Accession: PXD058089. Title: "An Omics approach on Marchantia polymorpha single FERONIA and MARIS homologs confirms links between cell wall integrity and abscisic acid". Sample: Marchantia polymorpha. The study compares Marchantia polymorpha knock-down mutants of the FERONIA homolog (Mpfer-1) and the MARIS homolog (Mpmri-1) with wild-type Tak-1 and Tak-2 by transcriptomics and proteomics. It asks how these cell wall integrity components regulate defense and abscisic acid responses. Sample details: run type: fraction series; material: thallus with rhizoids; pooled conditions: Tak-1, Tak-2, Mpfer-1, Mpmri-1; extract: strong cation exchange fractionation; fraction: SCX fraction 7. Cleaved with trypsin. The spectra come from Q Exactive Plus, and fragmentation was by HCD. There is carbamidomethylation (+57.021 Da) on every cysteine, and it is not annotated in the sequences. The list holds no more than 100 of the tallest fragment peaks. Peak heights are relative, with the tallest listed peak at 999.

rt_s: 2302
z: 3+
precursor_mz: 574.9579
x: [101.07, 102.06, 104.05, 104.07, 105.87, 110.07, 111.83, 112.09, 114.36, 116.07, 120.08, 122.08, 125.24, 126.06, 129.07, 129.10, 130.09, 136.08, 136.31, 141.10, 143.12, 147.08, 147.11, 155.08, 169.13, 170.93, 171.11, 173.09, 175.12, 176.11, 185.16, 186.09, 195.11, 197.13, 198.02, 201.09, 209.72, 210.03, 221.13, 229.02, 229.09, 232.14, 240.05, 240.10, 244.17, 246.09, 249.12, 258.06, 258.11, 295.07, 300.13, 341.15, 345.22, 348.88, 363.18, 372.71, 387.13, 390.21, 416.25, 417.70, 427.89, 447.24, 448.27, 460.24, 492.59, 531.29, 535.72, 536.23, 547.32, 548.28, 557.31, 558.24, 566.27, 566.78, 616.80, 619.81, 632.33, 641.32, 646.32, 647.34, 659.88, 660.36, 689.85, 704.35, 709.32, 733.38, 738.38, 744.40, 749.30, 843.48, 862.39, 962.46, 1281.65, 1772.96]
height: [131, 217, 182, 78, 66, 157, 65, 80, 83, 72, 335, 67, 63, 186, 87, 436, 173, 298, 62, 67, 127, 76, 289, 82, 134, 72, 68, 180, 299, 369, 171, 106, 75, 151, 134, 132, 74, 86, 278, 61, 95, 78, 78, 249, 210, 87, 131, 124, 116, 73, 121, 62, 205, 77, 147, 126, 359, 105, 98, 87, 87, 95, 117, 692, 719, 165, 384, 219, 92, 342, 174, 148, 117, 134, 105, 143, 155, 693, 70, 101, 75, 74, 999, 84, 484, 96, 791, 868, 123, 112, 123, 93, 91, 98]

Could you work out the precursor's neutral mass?
Applying (m/z − 1.00728) × 3 yields 1721.852 Da.

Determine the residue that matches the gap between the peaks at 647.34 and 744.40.
The gap amounts to 97.06; the matching residue is proline (P) at residue mass 97.05.

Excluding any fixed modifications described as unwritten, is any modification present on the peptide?
Yes, the peptide has oxidation on M3.

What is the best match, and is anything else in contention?
EQM[Oxidation]PQHIVPVTSQGR (confidence 0.99)

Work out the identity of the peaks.
immonium Q: 101.07
a1: 102.06
immonium M: 104.05
immonium H: 110.07
immonium R-NH3: 112.09
y1: 175.12
y2: 232.14
b2-H2O: 240.10
b2: 258.11
b3-CH4SO: 341.15
PQH internal: 363.18
y7(2+): 372.71
b3-H2O: 387.13
y4: 447.24
y10(2+): 547.32
y5: 548.28
y6: 647.34
y12(2+): 659.88
y13(2+): 733.38
y7: 744.40
b6-H2O: 749.30
y8: 843.48
b7-H2O: 862.39
b8-NH3: 962.46

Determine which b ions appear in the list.
b2.